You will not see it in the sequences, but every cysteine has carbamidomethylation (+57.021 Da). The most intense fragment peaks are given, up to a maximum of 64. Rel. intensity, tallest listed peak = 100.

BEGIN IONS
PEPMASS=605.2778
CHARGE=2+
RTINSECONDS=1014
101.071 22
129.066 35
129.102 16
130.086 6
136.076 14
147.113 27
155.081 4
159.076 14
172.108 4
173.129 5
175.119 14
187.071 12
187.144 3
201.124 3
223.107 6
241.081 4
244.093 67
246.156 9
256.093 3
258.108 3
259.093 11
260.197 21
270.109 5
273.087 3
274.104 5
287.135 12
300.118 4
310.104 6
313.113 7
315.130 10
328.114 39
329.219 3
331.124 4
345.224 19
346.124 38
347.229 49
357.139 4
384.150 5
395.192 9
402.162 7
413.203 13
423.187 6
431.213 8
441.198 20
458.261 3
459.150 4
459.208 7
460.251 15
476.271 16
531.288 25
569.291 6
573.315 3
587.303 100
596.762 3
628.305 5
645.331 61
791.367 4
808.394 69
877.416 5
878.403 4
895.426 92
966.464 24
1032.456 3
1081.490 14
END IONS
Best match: GADASYNADVAR (near certain)
Modifications: none; Mass error: -0.9 ppm; Intensity explained: 55%; Bond coverage: 10 of 11
What each peak is: y8+ = 895.43, y7+ = 808.39, b3+ = 244.09, y6+ = 645.33, b2+ = 129.07, y5+ = 531.29, y9+ = 966.46, a2+ = 101.07, y3+ = 345.22, y4+ = 460.25, y1+ = 175.12, y10+ = 1081.49, imm(Y) = 136.08, internal-AS = 159.08, internal-AD = 187.07, a4+ = 287.14, b4+ = 315.13, y2+ = 246.16, b5+ = 402.16, internal-DAS = 274.10, y8-H2O+ = 877.42, y6-NH3+ = 628.31, b5-H2O+ = 384.15, y8-NH3+ = 878.40, y7-NH3+ = 791.37, internal-DAS-H2O = 256.09, precursor-NH3++ = 596.76, internal-ADA = 258.11

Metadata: Proteins were cut into peptides with trypsin. Recorded with HCD fragmentation (instrument: Orbitrap Exploris 480).